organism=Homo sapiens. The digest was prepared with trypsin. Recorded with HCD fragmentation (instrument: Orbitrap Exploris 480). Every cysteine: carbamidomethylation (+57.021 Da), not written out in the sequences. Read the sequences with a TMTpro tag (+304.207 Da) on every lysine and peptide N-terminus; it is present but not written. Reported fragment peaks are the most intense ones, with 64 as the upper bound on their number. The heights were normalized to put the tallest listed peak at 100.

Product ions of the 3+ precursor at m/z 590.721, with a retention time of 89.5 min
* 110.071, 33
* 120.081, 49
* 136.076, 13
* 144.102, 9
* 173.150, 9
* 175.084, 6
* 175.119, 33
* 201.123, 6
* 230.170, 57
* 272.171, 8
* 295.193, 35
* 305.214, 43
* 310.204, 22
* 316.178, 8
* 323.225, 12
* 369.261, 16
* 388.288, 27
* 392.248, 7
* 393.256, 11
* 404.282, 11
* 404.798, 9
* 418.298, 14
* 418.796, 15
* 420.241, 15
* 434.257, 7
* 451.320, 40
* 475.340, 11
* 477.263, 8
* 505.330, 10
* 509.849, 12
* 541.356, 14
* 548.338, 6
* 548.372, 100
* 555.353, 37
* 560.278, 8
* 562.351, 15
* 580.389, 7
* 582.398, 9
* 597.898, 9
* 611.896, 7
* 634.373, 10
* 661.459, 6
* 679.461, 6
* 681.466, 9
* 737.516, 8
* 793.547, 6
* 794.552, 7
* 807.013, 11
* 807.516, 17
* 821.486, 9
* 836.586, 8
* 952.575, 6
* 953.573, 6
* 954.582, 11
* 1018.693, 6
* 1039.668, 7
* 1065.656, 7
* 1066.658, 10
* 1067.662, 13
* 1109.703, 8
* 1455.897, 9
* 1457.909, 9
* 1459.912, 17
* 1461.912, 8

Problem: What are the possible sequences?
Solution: KVICIPK
Estimated probability: 99%

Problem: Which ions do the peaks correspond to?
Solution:
y1: 451.32
y2: 548.37
y3: 661.46
y4: 821.49
b1: 737.52
b1^2: 369.26
b2: 836.59
b2^2: 418.80
b3^2: 475.34
b4: 1109.70
b4^2: 555.35
b5^2: 611.90
tag ion: 305.21

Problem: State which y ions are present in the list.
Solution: y1, y2, y3 and y4.

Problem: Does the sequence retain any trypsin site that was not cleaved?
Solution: The peptide has 1, after K1.